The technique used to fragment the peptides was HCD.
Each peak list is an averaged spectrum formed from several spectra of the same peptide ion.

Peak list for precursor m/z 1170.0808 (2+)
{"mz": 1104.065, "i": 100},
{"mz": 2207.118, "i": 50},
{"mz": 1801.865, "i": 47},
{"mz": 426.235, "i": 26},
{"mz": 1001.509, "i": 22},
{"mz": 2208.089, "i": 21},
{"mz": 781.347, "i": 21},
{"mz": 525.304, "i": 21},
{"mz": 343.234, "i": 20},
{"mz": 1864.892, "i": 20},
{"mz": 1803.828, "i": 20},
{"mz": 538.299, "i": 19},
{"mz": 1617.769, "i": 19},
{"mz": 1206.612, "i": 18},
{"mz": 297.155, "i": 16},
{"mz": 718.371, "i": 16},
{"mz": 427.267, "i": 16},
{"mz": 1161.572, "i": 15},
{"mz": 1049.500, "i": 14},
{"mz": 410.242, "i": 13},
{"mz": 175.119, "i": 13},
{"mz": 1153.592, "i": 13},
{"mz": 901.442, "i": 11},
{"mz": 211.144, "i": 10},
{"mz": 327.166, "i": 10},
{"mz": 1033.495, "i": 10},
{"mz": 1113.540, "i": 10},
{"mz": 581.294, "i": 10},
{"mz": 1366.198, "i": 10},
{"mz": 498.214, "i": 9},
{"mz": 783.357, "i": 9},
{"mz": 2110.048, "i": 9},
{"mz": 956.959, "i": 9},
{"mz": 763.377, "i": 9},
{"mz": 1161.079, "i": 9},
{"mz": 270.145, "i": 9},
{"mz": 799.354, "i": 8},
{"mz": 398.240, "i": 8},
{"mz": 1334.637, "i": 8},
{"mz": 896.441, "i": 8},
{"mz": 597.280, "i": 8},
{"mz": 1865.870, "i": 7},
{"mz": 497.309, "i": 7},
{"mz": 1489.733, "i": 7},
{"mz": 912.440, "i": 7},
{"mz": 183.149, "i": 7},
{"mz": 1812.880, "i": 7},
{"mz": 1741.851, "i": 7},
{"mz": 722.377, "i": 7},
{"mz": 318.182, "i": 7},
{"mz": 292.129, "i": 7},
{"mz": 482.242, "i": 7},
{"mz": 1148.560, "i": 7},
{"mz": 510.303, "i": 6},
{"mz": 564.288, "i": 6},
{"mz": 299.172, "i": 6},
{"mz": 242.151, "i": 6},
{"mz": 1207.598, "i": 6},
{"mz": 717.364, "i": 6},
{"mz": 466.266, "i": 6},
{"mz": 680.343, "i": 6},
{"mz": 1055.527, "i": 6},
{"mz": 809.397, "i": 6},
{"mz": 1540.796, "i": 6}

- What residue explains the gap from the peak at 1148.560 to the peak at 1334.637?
  Subtraction gives 186.077, which matches the residue mass of tryptophan (W) (186.079).

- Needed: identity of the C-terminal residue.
  Arginine [R].

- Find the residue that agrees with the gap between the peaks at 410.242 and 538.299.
  The gap comes to 128.057. The residue that fits is glutamine (Q), residue mass 128.059.

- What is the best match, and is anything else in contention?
  LPAQQPSPWWVHLW(ox)VC(cam)YR (0.90); LPAQQPSPWWVH(ox)LWVC(cam)YR (0.05)
The site of the modification is ambiguous.

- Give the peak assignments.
  175.119 y1, 183.149 a2, 211.144 b2, 297.155 int. PAQ, 410.242 b4, 498.214 y3, 510.303 a5, 538.299 b5, 597.280 y4, 722.377 b7, 799.354 y5, 809.397 y11++, 901.442 y13++, 912.440 y6, 956.959 y14-NH3++, 1001.509 b16++, 1049.500 y7, 1113.540 y17++, 1148.560 y8, 1161.079 parent-H2O++, 1161.572 parent-NH3++, 1334.637 y9, 1540.796 b13, 1617.769 y11, 1801.865 y13, 2208.089 y17-H2O

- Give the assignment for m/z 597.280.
  m/z: 597.280 | Ion: y4 | Description: the last 4 residues (VCYR), charge 1+